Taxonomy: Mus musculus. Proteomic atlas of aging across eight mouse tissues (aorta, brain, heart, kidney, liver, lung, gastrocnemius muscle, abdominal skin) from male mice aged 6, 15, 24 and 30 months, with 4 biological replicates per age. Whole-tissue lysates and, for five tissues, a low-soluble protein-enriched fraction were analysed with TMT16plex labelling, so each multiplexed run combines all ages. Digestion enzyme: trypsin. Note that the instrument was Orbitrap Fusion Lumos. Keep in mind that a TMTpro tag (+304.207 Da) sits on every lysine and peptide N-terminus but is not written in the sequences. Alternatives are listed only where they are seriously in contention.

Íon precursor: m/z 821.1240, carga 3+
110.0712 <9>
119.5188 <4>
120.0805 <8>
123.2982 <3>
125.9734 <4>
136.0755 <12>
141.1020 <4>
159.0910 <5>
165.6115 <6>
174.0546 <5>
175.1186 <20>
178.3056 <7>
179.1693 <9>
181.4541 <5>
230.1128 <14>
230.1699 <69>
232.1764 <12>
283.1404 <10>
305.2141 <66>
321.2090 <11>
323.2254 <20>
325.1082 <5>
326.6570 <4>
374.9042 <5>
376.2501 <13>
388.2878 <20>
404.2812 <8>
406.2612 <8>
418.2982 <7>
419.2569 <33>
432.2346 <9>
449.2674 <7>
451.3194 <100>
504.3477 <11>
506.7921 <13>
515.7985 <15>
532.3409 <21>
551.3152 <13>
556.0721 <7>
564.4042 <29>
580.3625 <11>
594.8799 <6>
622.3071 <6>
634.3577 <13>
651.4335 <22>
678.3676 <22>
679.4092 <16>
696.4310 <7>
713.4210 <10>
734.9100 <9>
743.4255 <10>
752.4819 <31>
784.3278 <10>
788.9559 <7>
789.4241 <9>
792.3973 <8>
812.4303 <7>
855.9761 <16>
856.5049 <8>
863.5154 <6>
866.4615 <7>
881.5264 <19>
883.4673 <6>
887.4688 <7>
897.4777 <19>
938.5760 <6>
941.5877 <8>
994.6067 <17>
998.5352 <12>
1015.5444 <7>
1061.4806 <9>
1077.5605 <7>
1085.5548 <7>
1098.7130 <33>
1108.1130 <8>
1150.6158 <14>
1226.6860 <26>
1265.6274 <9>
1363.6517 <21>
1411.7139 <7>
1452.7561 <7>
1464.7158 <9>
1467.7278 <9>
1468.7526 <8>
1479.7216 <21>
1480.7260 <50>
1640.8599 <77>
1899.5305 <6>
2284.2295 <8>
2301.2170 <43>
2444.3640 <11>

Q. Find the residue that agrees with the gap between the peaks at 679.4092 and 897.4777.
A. The residue matching the gap of 218.0685 is tryptophan (W) with dioxidation, residue mass 218.0691.

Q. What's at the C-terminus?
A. Lysine [K].

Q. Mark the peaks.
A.
mz,ion
451.3194,y1
305.2141,intact tag
1098.7130,y4
419.2569,b1
1363.6517,b8
532.3409,b2
897.4777,b4
679.4092,b3
136.0755,imm(Y)
504.3477,a2
120.0805,imm(F)
1085.5548,b6
883.4673,y9-NH3++
159.0910,imm(W)

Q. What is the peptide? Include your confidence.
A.
* NLFW[Dioxidation]TSYDTNKK	90%

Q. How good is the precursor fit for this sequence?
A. That is an error of +1.3 ppm, since the calculated m/z is 821.1230.